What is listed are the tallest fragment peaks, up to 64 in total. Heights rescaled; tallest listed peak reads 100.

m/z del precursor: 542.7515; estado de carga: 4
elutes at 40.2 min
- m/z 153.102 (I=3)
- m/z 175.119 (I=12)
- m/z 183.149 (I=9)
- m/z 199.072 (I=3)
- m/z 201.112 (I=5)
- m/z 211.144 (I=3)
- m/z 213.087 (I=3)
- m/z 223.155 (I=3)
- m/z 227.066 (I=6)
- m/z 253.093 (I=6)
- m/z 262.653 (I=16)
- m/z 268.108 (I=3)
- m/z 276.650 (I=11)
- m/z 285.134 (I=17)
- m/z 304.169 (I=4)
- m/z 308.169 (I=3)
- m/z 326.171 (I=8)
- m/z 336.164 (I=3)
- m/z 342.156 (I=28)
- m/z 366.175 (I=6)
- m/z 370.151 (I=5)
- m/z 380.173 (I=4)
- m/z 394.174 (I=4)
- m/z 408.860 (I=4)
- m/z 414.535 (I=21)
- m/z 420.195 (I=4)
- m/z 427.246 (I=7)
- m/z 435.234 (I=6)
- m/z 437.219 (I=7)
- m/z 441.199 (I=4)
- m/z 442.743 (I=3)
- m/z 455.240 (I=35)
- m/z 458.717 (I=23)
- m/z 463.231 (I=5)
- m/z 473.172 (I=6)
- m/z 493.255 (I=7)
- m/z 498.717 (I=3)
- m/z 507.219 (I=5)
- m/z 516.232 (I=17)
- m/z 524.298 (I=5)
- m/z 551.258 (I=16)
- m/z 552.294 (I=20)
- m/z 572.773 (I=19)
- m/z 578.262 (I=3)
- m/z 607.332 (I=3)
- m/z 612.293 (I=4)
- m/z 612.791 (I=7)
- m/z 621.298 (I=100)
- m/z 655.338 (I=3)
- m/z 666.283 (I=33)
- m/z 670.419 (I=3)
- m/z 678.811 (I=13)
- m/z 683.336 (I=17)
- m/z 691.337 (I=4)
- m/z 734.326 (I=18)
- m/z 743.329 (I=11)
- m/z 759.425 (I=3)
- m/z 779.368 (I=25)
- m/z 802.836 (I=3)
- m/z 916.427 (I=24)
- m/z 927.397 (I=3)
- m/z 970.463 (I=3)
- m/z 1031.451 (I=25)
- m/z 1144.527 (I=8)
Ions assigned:
m/z 175.119: y1+
m/z 183.149: int LP-CO
m/z 211.144: int LP
m/z 213.087: int DP
m/z 253.093: int DH
m/z 276.650: b5++
m/z 285.134: b2+
m/z 308.169: int HGL
m/z 326.171: int DPL
m/z 342.156: b3+
m/z 366.175: int LDH
m/z 414.535: y10+++
m/z 427.246: a4+
m/z 437.219: y3+
m/z 441.199: int DPLD
m/z 455.240: b4+
m/z 458.717: y7++
m/z 463.231: int PLDH
m/z 473.172: int PMED
m/z 516.232: y8++
m/z 524.298: a5+
m/z 551.258: y4+
m/z 552.294: b5+
m/z 572.773: y9++
m/z 612.293: y10-H2O++
m/z 612.791: y10-NH3++
m/z 621.298: y10++
m/z 655.338: a6+
m/z 666.283: y5+
m/z 678.811: y11++
m/z 683.336: b6+
m/z 691.337: int PLDHLD
m/z 734.326: y12-H2O++
m/z 743.329: y12++
m/z 779.368: y6+
m/z 916.427: y7+
m/z 927.397: b8+
m/z 1031.451: y8+
m/z 1144.527: y9+
Potential peptides:
1. FHGLPMEDPLDHLDNFDR: 99%
Calculated monoisotopic mass: 2166.9793 Da; Bonds covered: 15 of 17; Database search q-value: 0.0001; Observed mass: 2166.977 Da

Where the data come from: The biological material was derived from Arabidopsis thaliana. Digestion protease: trypsin. Spectra from Q Exactive.